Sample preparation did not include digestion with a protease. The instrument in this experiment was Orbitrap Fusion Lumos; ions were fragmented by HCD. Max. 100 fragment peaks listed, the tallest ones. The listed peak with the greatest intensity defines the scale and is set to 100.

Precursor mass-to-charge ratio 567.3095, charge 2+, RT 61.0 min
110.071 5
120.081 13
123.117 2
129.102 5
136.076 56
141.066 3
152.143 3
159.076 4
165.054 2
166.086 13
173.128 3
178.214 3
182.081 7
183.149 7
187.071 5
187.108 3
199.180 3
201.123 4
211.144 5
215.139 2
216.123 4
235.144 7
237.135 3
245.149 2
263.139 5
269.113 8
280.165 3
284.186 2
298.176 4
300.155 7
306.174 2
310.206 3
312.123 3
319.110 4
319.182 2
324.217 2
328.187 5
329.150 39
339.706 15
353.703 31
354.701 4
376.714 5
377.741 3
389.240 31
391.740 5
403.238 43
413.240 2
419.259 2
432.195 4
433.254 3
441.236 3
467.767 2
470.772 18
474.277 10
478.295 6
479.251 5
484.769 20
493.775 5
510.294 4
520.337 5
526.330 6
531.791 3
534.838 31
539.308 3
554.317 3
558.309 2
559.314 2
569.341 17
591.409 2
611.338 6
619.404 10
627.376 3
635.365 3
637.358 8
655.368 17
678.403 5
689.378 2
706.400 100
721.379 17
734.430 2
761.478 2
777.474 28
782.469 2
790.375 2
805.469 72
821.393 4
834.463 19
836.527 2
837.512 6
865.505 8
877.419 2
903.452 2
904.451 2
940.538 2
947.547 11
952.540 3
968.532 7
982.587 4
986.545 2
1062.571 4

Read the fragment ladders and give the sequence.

Given a precursor m/z of 567.3095 and a charge of 2+, the neutral mass equals 1132.604 Da.

y series, reading in from the C-terminus, initial value water plus a proton (19.018):
y1 166.086: +147.068 = F
y2 329.150: +163.064 = Y
y 721.379: +392.229 = a gap that this step does not resolve
y 834.463: +113.084 = L/I
y 947.547: +113.084 = L/I
y 1062.571: +115.024 = D
Step from the last y ion to MH+: 71.04 = A

b-ion ladder, read starting at the N-terminus, from a single proton (1.007):
b 187.071: +186.064 = possibly W, or A + D, or E + G (order not shown)
b 300.155: +113.084 = L/I
b 413.240: +113.085 = L/I
b 569.341: +156.101 = R
b 706.400: +137.059 = H
b 805.469: +99.069 = V
b 968.532: +163.063 = Y
From the end of the b ladder to the whole peptide (MH+, less water): 147.07 = F

With a calculated mass of 1132.603 Da, ADLIRHVYF is the matched peptide. The masses do not tell L from I, so that choice is not read from the ladders.

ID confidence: 99%
What each peak is: 110.07 (imm(H)), 120.08 (imm(F)), 136.08 (imm(Y)), 159.08 (a(2)), 166.09 (y(1)), 187.07 (b(2)), 235.14 (internal VY-CO), 237.14 (internal HV), 263.14 (internal VY), 300.16 (b(3)), 329.15 (y(2)), 353.70 (b(6)²⁺), 403.24 (b(7)²⁺), 413.24 (b(4)), 474.28 (y(7)²⁺), 484.77 (b(8)²⁺), 520.34 (internal LIRH), 531.79 (y(8)²⁺), 558.31 (p-H2O²⁺), 569.34 (b(5)), 678.40 (a(6)), 689.38 (b(6)-NH3), 706.40 (b(6)), 721.38 (y(5)), 777.47 (a(7)), 805.47 (b(7)), 834.46 (y(6)), 940.54 (a(8)), 947.55 (y(7)), 968.53 (b(8)), 1062.57 (y(8))